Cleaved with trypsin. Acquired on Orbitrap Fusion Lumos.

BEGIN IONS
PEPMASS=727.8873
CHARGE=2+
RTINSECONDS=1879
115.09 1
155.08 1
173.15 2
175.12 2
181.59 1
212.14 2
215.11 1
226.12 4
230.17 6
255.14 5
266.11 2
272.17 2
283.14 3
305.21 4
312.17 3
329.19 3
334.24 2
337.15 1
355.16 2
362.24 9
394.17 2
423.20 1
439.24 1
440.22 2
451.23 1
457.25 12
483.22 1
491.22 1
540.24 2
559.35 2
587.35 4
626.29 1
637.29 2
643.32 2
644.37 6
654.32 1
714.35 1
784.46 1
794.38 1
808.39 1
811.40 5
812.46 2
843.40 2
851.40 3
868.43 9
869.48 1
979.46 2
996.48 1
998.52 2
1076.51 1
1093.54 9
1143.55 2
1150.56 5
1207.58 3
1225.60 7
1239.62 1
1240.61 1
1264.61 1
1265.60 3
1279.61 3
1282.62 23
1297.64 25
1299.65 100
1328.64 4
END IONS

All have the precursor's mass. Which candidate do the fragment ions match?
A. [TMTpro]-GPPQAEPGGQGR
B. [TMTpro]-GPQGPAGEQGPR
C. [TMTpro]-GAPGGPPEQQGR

B

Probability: 99%
What each peak is: y1 at 175.12; internal GPA at 226.12; y2-NH3 at 255.14; y2 at 272.17; internal PQG at 283.14; cleaved tag at 305.21; y3-NH3 at 312.17; y3 at 329.19; a1 at 334.24; internal PAGE at 355.16; b1 at 362.24; y4-H2O at 439.24; y4-NH3 at 440.22; internal PQGPA at 451.23; y4 at 457.25; internal PAGEQ at 483.22; internal PAGEQG at 540.24; a3 at 559.35; b3 at 587.35; y6-NH3 at 626.29; y6 at 643.32; b4 at 644.37; y7 at 714.35; a6 at 784.46; y8-NH3 at 794.38; y8 at 811.40; b6 at 812.46; y9-NH3 at 851.40; y9 at 868.43; b7 at 869.48; y10-NH3 at 979.46; y10 at 996.48; b8 at 998.52; y11-NH3 at 1076.51; y11 at 1093.54